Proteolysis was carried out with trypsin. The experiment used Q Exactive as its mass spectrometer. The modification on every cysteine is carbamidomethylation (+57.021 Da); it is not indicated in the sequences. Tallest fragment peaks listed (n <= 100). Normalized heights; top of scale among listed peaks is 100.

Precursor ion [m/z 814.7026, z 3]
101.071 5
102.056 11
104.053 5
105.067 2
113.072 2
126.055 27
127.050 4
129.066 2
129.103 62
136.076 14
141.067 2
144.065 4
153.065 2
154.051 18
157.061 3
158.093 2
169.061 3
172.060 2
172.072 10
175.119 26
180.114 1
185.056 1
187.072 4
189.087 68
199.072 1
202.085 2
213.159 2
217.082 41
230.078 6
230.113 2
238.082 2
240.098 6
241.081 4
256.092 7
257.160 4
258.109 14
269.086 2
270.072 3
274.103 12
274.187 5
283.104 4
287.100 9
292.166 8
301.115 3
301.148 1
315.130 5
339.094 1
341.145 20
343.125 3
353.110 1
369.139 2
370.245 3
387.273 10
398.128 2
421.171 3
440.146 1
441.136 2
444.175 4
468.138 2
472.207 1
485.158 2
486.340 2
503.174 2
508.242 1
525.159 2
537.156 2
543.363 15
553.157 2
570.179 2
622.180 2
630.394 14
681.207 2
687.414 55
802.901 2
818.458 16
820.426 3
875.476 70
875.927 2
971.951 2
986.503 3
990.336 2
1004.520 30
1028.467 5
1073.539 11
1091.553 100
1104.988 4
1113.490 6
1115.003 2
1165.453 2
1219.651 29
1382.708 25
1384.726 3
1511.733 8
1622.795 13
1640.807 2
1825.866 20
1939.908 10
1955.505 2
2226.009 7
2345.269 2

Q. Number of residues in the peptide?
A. The peptide has 23 residues.

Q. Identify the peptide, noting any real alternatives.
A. SEGNDNGEQEYKSEGMGSGVIVR
Assignment confidence: 0.99

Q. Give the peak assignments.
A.
175.119 → y1
274.187 → y2
387.273 → y3
486.340 → y4
543.363 → y5
630.394 → y6
687.414 → y7
818.458 → y8
875.476 → y9
1004.520 → y10
1091.553 → y11
1219.651 → y12
1382.708 → y13
1825.866 → y17
1939.908 → y18
2226.009 → y21
217.082 → b2
274.103 → b3
503.174 → b5
158.093 → y1-NH3
257.160 → y2-NH3
370.245 → y3-NH3
986.503 → y10-H2O
1073.539 → y11-H2O
1622.795 → y15-NH3
875.927 → y16-H2O 2+
1104.988 → y21-NH3 2+
199.072 → b2-H2O
256.092 → b3-H2O
485.158 → b5-H2O
189.087 → a2
169.061 → int EG-H2O
172.072 → int GN
187.072 → int EG
213.159 → int VI
230.078 → int ND
230.113 → int EQ-CO
240.098 → int EQ-H2O
258.109 → int EQ
283.104 → int EGN-H2O
287.100 → int GND
292.166 → int YK
301.115 → int EGN
315.130 → int GEQ
421.171 → int QEY
444.175 → int GEQE
508.242 → int EYKS
101.071 → immonium Q
102.056 → immonium E
104.053 → immonium M
136.076 → immonium Y

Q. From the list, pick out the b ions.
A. b2, b3 and b5.

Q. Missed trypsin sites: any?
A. 1, after K12.